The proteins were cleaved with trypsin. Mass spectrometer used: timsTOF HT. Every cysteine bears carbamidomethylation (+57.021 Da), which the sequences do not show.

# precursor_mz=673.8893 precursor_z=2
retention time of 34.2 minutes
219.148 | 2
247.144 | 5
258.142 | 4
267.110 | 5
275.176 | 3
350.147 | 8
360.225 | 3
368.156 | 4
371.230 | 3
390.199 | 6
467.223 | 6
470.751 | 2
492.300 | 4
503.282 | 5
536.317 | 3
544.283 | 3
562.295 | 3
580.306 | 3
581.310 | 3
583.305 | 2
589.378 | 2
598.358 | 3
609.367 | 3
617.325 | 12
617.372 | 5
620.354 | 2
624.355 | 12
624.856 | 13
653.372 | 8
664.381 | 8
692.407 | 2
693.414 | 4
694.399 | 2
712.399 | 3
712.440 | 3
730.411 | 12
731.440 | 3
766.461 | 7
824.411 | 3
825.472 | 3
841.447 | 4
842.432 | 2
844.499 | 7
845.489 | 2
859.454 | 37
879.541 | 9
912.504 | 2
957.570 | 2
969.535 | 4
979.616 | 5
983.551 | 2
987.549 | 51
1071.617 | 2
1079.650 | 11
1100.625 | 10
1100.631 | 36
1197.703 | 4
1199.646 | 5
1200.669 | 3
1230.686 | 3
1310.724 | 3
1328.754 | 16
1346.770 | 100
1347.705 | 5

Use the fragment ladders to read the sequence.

The precursor sits at m/z 673.8893 with charge 2+, so the neutral mass is 1345.764 Da.

y ladder, starting at 19.018 for water plus a proton, read from the C-terminus:
y? 390.199: +371.181 = a gap (residues unknown)
y? 503.282: +113.083 = L/I
y? 617.325: +114.043 = N
y? 730.411: +113.086 = L/I
y? 859.454: +129.043 = E
y? 987.549: +128.095 = K
y? 1100.631: +113.082 = L/I
End of the y ladder to MH+: 246.14 = perhaps F + V (order unknown)

Beginning at a proton (1.007), read the b ions from the N-terminus:
b2 247.144: +246.137 = perhaps F + V (order unknown)
b3 360.225: +113.081 = L/I
b5 617.372: +257.147 = perhaps E + K, or R + T (order unknown)
b7 844.499: +227.127 = perhaps A + R, or L/I + N, or Q + V (order unknown)
b8 957.570: +113.071 = L/I
b9 1071.617: +114.047 = N
b10 1200.669: +129.052 = E
Interval from the last b ion to the full peptide (MH+ less H2O): 128.09 = K

These singly charged ions give only part of the sequence: <gap 246.137>LKELNLNEK. Any L could be I.

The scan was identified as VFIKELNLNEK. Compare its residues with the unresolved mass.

Gap 246.137 -> VF (246.137)
The peptide's calculated mass is 1345.761 Da.

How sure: firm
Ions assigned:
| m/z | ion |
|---|---|
| 1346.770 | p |
| 987.549 | y8 |
| 859.454 | y7 |
| 1100.631 | y9 |
| 624.856 | y10^2 iso1 |
| 624.355 | y10^2 |
| 730.411 | y6 |
| 617.325 | y5 |
| 844.499 | b7 |
| 390.199 | y3 |
| 503.282 | y4 |
| 247.144 | b2 |
| 617.372 | b5 |
| 258.142 | y2-H2O |
| 841.447 | y7-H2O |
| 969.535 | y8-H2O |
| 536.317 | b9^2 |
| 1230.686 | y10-NH3 |
| 1200.669 | b10 |
| 712.440 | b6-H2O |
| 360.225 | b3 |
| 712.399 | y6-H2O |
| 371.230 | internal IKE |
| 1071.617 | b9 |
| 219.148 | a2 |
| 957.570 | b8 |
| 842.432 | y7-NH3 |